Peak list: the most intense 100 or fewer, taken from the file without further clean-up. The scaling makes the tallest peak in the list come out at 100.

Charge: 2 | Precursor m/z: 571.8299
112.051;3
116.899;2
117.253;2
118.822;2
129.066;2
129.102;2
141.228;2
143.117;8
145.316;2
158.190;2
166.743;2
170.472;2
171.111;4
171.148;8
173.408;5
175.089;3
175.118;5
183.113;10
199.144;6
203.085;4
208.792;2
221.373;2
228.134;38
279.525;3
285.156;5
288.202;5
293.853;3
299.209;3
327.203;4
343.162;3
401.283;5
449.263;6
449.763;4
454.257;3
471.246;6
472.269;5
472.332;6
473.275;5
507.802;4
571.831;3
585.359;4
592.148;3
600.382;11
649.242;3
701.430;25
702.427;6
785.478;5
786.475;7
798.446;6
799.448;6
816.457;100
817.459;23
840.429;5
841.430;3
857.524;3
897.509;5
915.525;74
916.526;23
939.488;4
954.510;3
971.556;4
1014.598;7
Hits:
- GAVVDTQALIR, firm
PTMs: none; Formula: C49H87N15O16; Monoisotopic mass: 1141.6455 Da; Error: -0.2 ppm; Bond coverage: 8 of 10; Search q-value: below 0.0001; From protein: Hydroxypyruvate reductase (FEAC_28300, A0A0D8FQ46); Neutral mass: 1141.645 Da; Stretches of unproven order: G1-A2, Q7-A8
Labelled peaks:
* 175.118 = y1
* 288.202 = y2
* 401.283 = y3
* 600.382 = y5
* 701.430 = y6
* 816.457 = y7
* 915.525 = y8
* 1014.598 = y9
* 507.802 = y9++
* 129.066 = b2
* 228.134 = b3
* 327.203 = b4
* 798.446 = y7-H2O
* 897.509 = y8-H2O
* 449.263 = y8-H2O++
* 299.209 = a4
* 571.831 = p++
* 143.117 = int AV-CO
* 171.111 = int AV
* 171.148 = int VV-CO
* 199.144 = int VV
* 449.763 = y8-H2O++ M+1
* 702.427 = y6 M+1
* 799.448 = y7-H2O M+1
* 817.459 = y7 M+1
* 916.526 = y8 M+1

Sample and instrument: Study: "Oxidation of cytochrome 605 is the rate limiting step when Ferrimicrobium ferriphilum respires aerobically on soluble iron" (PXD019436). The sample was obtained from Ferrimicrobium acidiphilum DSM 19497. Sample conditions: strain: DSM 19497; material: cells. Cleaved with trypsin. Data were collected with HCD fragmentation on Orbitrap Fusion.